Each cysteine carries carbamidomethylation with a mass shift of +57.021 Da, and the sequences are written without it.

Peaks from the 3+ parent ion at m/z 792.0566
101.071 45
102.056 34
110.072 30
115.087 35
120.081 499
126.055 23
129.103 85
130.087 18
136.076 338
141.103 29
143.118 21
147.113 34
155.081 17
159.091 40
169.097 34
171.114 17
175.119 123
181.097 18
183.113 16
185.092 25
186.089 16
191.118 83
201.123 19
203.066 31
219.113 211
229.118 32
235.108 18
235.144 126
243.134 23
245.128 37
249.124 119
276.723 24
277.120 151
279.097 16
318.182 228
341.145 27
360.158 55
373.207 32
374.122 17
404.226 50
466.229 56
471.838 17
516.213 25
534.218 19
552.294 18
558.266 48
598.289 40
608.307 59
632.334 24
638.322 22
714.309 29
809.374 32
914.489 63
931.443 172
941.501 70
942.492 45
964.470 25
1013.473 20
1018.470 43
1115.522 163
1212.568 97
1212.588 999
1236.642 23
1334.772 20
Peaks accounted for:
| m/z | ion |
|---|---|
| 175.119 | y1 |
| 404.226 | y4 |
| 632.334 | y6 |
| 931.443 | y9 |
| 466.229 | y9^2 |
| 1018.470 | y10 |
| 1115.522 | y11 |
| 558.266 | y11^2 |
| 1212.588 | y12 |
| 219.113 | b2 |
| 318.182 | b3 |
| 964.470 | b9 |
| 598.289 | y12-NH3^2 |
| 191.118 | a2 |
| 185.092 | int SP |
| 201.123 | int DL-CO |
| 203.066 | int DS |
| 229.118 | int DL |
| 245.128 | int PF |
| 534.218 | int PFDSS |
| 120.081 | immonium F |
Top hit: AFVLPFDSSPTPPSPSDLDSAAR (confidence 90%)
Modifications: none; Chemical formula: C106H160N26O36; Share of listed intensity explained: 59%; Bond coverage: 10 of 22; Taxon: Trypanosoma brucei; Measured neutral mass: 2373.148 Da; Residues whose order the peaks leave open: A1-F2, L4-S9, P10-T11, P15-D17, L18-D19, S20-A22

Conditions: The origin of the sample is Trypanosoma brucei. BioID streptavidin enrichment; short SDS-PAGE single band, reduction, alkylation, in-gel trypsin digest; nanoLC C18 108 min gradient on Q Exactive, positive mode, top-12 data-dependent HCD. Recorded for this sample: material: cells; time: bloodstream form. Peptides were generated by digestion with trypsin. Spectrometer: Q Exactive. Fragment peaks have been charge-reduced to 1+ wherever their charge could be determined.